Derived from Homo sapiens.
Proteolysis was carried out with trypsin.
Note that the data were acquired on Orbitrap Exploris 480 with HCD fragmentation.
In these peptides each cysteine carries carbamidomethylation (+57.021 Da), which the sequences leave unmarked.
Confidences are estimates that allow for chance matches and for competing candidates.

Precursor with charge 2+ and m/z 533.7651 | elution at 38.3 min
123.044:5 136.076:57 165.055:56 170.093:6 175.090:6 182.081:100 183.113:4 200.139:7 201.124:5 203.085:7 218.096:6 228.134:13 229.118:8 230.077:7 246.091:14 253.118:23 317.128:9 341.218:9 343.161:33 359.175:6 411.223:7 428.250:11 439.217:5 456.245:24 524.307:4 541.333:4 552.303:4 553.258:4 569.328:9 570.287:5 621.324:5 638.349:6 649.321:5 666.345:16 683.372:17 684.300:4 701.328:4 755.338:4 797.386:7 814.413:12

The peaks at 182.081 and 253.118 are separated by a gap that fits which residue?
The match is alanine (A): gap 71.037, residue mass 71.037.

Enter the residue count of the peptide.
It has 9 residues.

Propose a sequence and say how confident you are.
LDNLLNMAY, probability 0.99

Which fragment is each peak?
136.076 imm. Y; 175.090 int MA-CO; 182.081 y1+; 200.139 int NL-CO; 201.124 a2+; 203.085 int MA; 218.096 int NM-CO; 228.134 int NL; 229.118 b2+; 230.077 int DN; 246.091 int NM; 253.118 y2+; 317.128 int NMA; 341.218 int NLL; 343.161 b3+; 359.175 int LNM; 428.250 a4+; 439.217 b4-NH3+; 456.245 b4+; 541.333 a5+; 552.303 b5-NH3+; 569.328 b5+; 666.345 b6-NH3+; 683.372 b6+; 797.386 b7-NH3+; 814.413 b7+

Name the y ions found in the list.
y1 and y2.

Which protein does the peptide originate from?
ELAV-like protein 4 (ELAVL4, P26378), residues 251 to 259 (not unique: other genes encoding it, 2).

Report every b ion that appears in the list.
b2, b3, b4, b5, b6 and b7.

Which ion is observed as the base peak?
The ion observed at m/z 182.081 is y1+. It represents the last residue (Y), charge 1+.